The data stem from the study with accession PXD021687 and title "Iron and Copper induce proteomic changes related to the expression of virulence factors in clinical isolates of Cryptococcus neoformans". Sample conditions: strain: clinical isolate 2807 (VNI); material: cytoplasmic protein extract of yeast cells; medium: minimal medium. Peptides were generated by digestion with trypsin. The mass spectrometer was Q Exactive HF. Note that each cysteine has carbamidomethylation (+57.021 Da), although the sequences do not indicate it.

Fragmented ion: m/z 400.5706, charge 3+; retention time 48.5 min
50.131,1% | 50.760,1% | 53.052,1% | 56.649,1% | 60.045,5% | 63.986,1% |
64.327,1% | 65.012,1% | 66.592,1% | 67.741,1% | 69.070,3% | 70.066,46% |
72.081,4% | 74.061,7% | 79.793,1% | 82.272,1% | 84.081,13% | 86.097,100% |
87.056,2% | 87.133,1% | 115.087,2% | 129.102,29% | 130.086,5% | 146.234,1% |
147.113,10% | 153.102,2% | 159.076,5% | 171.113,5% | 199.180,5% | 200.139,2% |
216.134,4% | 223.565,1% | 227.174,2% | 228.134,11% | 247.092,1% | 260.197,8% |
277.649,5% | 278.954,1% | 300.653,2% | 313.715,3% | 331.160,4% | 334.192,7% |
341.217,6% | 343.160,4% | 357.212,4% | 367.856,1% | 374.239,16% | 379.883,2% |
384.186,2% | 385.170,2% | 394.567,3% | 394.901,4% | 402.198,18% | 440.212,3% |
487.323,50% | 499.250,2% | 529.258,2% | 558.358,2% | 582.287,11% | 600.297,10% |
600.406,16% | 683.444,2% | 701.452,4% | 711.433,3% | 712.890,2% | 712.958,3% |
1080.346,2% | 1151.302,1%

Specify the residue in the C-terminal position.
K = lysine.

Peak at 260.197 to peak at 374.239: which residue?
That is a gap of 114.042, so it matches asparagine (N) (residue mass 114.043).

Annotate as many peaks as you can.
a1: 60.045
immonium P: 70.066
y1²⁺: 74.061
immonium K-NH3: 84.081
immonium L/I: 86.097
immonium N: 87.056
y1-H2O: 129.102
y1-NH3: 130.086
y1: 147.113
II-CO internal: 199.180
IN-CO internal: 200.139
b2: 216.134
II internal: 227.174
IN internal: 228.134
y2: 260.197
b6²⁺: 300.653
b3: 331.160
IIN internal: 341.217
y3-NH3: 357.212
y3: 374.239
b4-H2O: 384.186
b4-NH3: 385.170
precursor-H2O³⁺: 394.567
precursor-H2O³⁺ isotope: 394.901
b4: 402.198
y4: 487.323
b5: 499.250
b6-H2O: 582.287
b6: 600.297
y5: 600.406
y6-H2O: 683.444
y6: 701.452

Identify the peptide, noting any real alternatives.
{"SKDAPTIINLK": 0.99}

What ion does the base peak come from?
Peak at m/z 86.097, assigned immonium L/I: the immonium ion of leucine or isoleucine.

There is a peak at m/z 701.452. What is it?
Assignment for m/z 701.452: y6, i.e. the last 6 residues (TIINLK), charge 1+.

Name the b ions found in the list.
b2, b3, b4, b5 and b6.